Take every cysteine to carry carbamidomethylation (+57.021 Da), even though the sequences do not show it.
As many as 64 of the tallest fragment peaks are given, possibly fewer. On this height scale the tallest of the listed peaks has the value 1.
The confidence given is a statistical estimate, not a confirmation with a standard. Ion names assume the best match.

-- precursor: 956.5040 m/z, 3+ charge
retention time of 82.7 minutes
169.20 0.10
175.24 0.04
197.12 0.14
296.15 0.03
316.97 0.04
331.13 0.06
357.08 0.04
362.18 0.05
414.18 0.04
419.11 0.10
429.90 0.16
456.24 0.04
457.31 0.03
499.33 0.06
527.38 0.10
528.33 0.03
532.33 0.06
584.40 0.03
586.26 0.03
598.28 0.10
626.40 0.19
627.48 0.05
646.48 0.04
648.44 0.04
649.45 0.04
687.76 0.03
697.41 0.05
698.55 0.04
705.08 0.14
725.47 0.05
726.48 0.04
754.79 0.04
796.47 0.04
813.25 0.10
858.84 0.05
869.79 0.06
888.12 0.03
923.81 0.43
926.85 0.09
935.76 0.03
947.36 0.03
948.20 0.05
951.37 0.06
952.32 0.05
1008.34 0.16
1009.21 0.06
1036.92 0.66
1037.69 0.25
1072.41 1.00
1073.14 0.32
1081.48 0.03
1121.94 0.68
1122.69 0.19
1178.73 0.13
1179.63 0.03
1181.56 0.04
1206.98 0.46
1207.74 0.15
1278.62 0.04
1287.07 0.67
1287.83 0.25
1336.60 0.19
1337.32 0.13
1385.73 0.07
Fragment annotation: 169.20 = a2, 175.24 = y1, 197.12 = b2, 296.15 = b3, 419.11 = y3, 429.90 = y7^2, 456.24 = b4, 598.28 = y5-NH3 or a6, 626.40 = b6, 627.48 = b6 M+1, 648.44 = y12^2, 697.41 = a7, 705.08 = y13^2, 725.47 = b7, 796.47 = b8, 813.25 = y15^2, 869.79 = y16^2, 923.81 = y26^3, 926.85 = y17^2, 948.20 = b19^2, 1008.34 = y18^2, 1036.92 = y19^2, 1072.41 = y20^2, 1121.94 = y21^2, 1181.56 = y11-NH3, 1206.98 = y23^2, 1287.07 = y24^2, 1336.60 = y25^2
Ranking:
  VPVCGLVAGYNLSELPAGPDRSPVLMR (very strong)
Chemical formula: C126H207N35O37S2 | Calculated monoisotopic mass: 2866.4834 Da | Precursor mass error: +2.4 ppm | Explained intensity: 68% | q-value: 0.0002 | Order not shown by the fragments: G5-L6, S13-E14, P16-P19, R21-V24, L25-M26

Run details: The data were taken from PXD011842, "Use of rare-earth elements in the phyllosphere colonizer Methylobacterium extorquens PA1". The biological source of the sample is Methylorubrum extorquens PA1. The sample: strain: PA1; material: bacterial cells. Peptides were generated by digestion with trypsin. Instrument = Orbitrap Fusion; fragmentation = HCD. The fragment scans are low resolution (about ±0.5 m/z).